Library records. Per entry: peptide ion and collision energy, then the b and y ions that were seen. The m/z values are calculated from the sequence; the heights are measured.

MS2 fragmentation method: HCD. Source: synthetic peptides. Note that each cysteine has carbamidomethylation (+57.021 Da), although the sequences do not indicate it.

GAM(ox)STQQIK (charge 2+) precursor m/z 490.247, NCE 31
[
129.066: 21 b(2)
147.113: 46 y(1)
260.197: 18 y(2)
276.101: 21 b(3)
363.133: 1 b(4)
388.255: 14 y(3)
426.218: 15 y(7)++
461.737: 2 y(8)++
516.314: 15 y(4)
592.240: 3 b(6)
617.362: 32 y(5)
704.394: 100 y(6)
720.298: 3 b(7)
851.429: 23 y(7)
]

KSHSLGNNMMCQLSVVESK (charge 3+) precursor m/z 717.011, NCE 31
[
147.113: 19 y(1)
216.134: 8 b(2)
234.145: 56 y(2)
353.193: 5 b(3)
362.690: 5 b(7)++
363.187: 38 y(3)
419.712: 73 b(8)++
462.256: 53 y(4)
485.232: 58 b(9)++
525.268: 15 y(9)++
550.752: 25 b(10)++
561.324: 18 y(5)
630.768: 18 b(11)++
648.356: 100 y(6)
694.797: 23 b(12)++
724.374: 9 b(7)
751.339: 17 b(13)++
761.440: 79 y(7)
838.417: 62 b(8)
889.499: 38 y(8)
969.457: 46 b(9)
1049.530: 82 y(9)
1100.498: 28 b(10)
1180.570: 33 y(10)
]

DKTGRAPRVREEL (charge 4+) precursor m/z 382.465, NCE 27
[
132.102: 2 y(1)
244.129: 1 b(2)
279.653: 1 b(5)++
294.835: 1 b(8)+++
315.172: 1 b(6)++
363.698: 1 b(7)++
375.888: 1 y(9)+++
379.892: 1 b(10)+++
394.895: 8 y(10)+++
422.906: 6 b(11)+++
428.577: 100 y(11)+++
449.759: 1 y(7)++
471.276: 23 y(12)+++
485.277: 3 y(8)++
633.855: 3 b(11)++
645.357: 1 y(5)
]

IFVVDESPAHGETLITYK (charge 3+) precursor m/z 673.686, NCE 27
[
147.113: 5 y(1)
261.160: 63 b(2)
310.176: 5 y(2)
360.228: 19 b(3)
411.224: 9 y(3)
459.297: 2 b(4)
524.308: 2 y(4)
531.285: 3 y(9)++
566.803: 1 y(10)++
615.330: 13 y(11)++
658.846: 12 y(12)++
723.367: 14 y(13)++
780.881: 53 y(14)++
830.415: 82 y(15)++
879.949: 100 y(16)++
924.504: 7 y(8)
953.483: 21 y(17)++
1061.563: 2 y(9)
1132.600: 1 y(10)
1229.652: 6 y(11)
1316.684: 2 y(12)
1560.754: 1 y(14)
]